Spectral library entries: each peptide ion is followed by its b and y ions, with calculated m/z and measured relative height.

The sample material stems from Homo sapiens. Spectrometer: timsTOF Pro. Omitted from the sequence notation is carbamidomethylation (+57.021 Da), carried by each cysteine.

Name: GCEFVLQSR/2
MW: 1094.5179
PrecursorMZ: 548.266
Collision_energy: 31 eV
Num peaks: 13
218.059 5 b2
262.151 4 y2
347.102 12 b3
390.210 9 y3
494.170 10 b4
503.294 94 y4
593.239 7 b5
602.362 12 y5
706.323 4 b6
749.430 92 y6
834.381 6 b7
878.473 100 y7
1038.504 3 y8

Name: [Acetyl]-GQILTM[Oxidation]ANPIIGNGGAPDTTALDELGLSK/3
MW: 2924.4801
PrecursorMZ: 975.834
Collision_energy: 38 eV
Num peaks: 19
347.229 43 y3
404.250 34 y4
517.334 47 y5
574.314 34 y11 2+
646.377 15 y6
680.354 100 y13 2+
715.872 50 y14 2+
744.383 22 y15 2+
761.404 40 y7
772.894 43 y16 2+
874.488 18 y8
945.525 22 y9
1046.573 18 y10
1097.566 39 b10
1147.620 26 y11
1262.647 40 y12
1293.160 5 y26 2+
1359.700 46 y13
1487.759 22 y15

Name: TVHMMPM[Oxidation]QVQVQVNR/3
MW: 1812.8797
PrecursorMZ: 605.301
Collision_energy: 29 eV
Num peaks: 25
289.162 65 y2
338.182 33 b3
349.162 61 b6 2+
372.212 32 y6 2+
388.230 40 y3
421.746 27 y7 2+
422.679 38 b7 2+
469.223 27 b4
485.775 19 y8 2+
486.709 85 b8 2+
516.289 65 y4
536.243 29 b9 2+
600.263 96 b5
600.272 72 b10 2+
607.819 28 y10 2+
615.357 8 y5
697.316 27 b6
743.416 100 y6
807.389 38 y13 2+
842.484 32 y7
844.351 37 b7
970.543 46 y8
972.410 42 b8
1071.478 30 b9
1199.537 20 b10

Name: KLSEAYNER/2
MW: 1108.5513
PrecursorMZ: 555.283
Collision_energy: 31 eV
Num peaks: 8
242.186 26 b2
458.261 42 b4
529.298 24 b5
581.268 57 y4
652.305 35 y5
781.348 24 y6
868.380 100 y7
981.464 81 y8

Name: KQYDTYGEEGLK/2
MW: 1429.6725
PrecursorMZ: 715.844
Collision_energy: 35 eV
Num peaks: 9
446.261 99 y4
535.251 50 b4
632.325 100 y6
856.384 88 b7
896.436 43 y8
985.426 66 b8
1171.490 81 b10
1174.526 42 y10
1302.585 55 y11

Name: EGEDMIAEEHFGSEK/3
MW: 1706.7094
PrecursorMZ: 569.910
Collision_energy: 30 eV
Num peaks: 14
363.187 62 y3
420.209 65 y4
481.714 72 y8 2+
517.233 85 y9 2+
562.181 64 b5
567.277 46 y5
573.775 100 y10 2+
639.295 72 y11 2+
696.809 61 y12 2+
704.336 93 y6
833.379 58 y7
962.421 35 y8
1033.458 37 y9
1146.543 58 y10

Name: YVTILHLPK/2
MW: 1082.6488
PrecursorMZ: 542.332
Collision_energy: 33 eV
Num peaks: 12
244.166 100 y2
263.139 67 b2
357.250 75 y3
364.187 6 b3
477.271 32 b4
494.309 40 y4
607.393 85 y5
720.477 53 y6
727.414 37 b6
821.524 60 y7
840.498 33 b7
920.593 51 y8

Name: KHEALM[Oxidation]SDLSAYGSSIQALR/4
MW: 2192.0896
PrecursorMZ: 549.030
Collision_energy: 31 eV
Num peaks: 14
359.240 53 y3
466.241 29 b4
487.299 32 y4
579.325 55 b5
600.383 38 y5
687.415 100 y6
726.360 49 b6
774.447 82 y7
813.392 65 b7
831.468 40 y8
928.419 44 b8
994.532 42 y9
1041.503 6 b9
1128.535 28 b10

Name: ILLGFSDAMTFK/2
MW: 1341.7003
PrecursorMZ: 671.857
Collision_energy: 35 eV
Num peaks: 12
227.175 100 b2
340.259 51 b3
397.281 73 b4
526.269 51 y4
544.349 76 b5
597.307 53 y5
712.333 31 y6
799.365 38 y7
946.434 20 y8
1003.455 52 y9
1116.539 57 y10
1229.623 54 y11

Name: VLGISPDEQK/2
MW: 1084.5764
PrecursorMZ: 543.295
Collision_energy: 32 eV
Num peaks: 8
213.160 60 b2
404.214 37 y3
519.241 67 y4
616.294 61 y5
703.326 37 y6
816.410 47 y7
873.431 100 y8
986.515 43 y9

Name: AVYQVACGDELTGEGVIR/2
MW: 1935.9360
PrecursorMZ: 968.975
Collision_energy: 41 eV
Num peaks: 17
444.293 51 y4
462.235 68 b4
561.303 89 b5
630.357 39 y6
632.340 58 b6
731.405 51 y7
792.371 61 b7
844.489 30 y8
973.531 59 y9
1093.462 64 b10
1145.580 44 y11
1206.546 26 b11
1305.610 100 y12
1307.594 57 b12
1376.647 57 y13
1475.716 50 y14
1493.658 71 b14

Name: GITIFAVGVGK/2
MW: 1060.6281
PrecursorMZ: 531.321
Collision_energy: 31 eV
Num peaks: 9
272.160 42 b3
303.203 37 y3
360.224 10 y4
459.293 100 y5
530.330 80 y6
532.313 26 b5
677.398 44 y7
790.482 33 y8
891.530 30 y9

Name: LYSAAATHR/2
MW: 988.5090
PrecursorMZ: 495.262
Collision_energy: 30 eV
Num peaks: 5
555.300 43 y5
626.337 46 y6
678.346 34 b7
713.369 100 y7
876.432 47 y8

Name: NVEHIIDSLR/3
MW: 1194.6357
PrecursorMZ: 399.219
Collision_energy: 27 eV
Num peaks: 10
288.203 33 y2
375.235 33 y3
427.248 47 y7 2+
480.220 25 b4
490.262 75 y4
491.769 82 y8 2+
593.304 26 b5
603.346 100 y5
716.430 47 y6
853.489 34 y7